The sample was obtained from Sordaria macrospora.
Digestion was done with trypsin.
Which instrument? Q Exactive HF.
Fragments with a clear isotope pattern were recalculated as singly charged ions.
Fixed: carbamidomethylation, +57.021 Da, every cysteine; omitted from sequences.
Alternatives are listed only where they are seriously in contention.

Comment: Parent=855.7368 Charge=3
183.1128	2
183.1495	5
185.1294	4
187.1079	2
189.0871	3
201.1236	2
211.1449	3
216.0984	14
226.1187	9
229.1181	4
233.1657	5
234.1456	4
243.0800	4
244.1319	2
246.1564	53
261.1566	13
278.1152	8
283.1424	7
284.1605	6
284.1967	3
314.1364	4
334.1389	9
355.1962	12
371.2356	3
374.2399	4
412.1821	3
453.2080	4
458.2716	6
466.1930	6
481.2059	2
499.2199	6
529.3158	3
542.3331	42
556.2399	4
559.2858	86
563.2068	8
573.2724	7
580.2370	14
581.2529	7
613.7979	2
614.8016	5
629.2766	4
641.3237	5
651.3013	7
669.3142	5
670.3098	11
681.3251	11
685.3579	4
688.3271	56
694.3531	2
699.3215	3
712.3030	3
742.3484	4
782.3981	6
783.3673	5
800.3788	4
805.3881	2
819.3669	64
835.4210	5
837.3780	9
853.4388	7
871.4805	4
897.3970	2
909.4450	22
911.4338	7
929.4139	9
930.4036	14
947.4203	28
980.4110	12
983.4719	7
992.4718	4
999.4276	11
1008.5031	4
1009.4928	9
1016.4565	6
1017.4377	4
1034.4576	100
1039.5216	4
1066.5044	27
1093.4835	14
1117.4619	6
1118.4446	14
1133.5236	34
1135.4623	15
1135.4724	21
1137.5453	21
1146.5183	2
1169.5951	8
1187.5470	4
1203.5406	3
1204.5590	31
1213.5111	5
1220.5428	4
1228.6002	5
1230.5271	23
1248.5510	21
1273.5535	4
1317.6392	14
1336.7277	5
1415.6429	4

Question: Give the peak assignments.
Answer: 185.1294: LA internal; 187.1079: VS internal; 189.0871: b2; 216.0984: SQ internal; 246.1564: y2; 278.1152: YN internal; 284.1967: GLL internal; 314.1364: PTD internal; 334.1389: b3-H2O; 466.1930: b4; 556.2399: PDGTQG internal; 559.2858: y5; 563.2068: b5-NH3; 580.2370: b5; 670.3098: y6-H2O; 688.3271: y6; 819.3669: y7; 929.4139: y8-H2O; 930.4036: y8-NH3; 947.4203: y8; 1016.4565: y9-H2O; 1017.4377: y9-NH3; 1034.4576: y9; 1117.4619: b11-H2O; 1118.4446: b11-NH3; 1133.5236: y10; 1135.4623: b11; 1187.5470: y11-NH3; 1204.5590: y11; 1248.5510: b12; 1317.6392: y12; 1415.6429: b14-NH3

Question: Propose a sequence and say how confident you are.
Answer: STYNNPDGTQGLLAVSQMEPTDAR
P(correct): 99%

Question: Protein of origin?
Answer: Aminopeptidase (SMACR_00380, A0A8S8ZP02), residues 225 to 248.